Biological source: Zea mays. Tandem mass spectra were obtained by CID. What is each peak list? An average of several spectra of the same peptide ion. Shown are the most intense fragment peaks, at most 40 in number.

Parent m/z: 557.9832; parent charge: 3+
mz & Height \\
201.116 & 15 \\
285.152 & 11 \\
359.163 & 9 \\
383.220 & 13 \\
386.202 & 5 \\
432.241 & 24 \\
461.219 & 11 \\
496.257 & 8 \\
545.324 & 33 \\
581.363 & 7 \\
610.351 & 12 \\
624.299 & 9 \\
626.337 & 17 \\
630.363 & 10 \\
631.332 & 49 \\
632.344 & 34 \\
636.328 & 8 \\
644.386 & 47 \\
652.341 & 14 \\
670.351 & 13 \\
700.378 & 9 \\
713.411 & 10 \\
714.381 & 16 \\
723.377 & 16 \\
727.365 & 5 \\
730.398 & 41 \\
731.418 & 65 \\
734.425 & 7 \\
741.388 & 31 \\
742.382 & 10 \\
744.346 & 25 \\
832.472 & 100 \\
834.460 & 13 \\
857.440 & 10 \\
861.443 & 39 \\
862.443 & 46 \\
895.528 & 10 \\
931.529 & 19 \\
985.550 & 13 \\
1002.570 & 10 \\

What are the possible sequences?
VQMPLTAVTSVIDGLK (0.99)

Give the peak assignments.
432.241 y4, 545.324 y5, 644.386 y6, 731.418 y7, 832.472 y8, 931.529 y9, 1002.570 y10, 359.163 b3, 670.351 b6, 741.388 b7, 713.411 y7-H2O, 714.381 y7-NH3, 985.550 y10-NH3, 652.341 b6-H2O, 723.377 b7-H2O, 201.116 internal-VT, 383.220 internal-PLTA, 742.382 b7 iso1

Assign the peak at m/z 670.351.
What appears at m/z 670.351 is b6, namely the first 6 residues (VQMPLT), charge 1+.

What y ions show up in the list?
y4, y5, y6, y7, y8, y9 and y10.

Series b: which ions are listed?
b3, b6 and b7.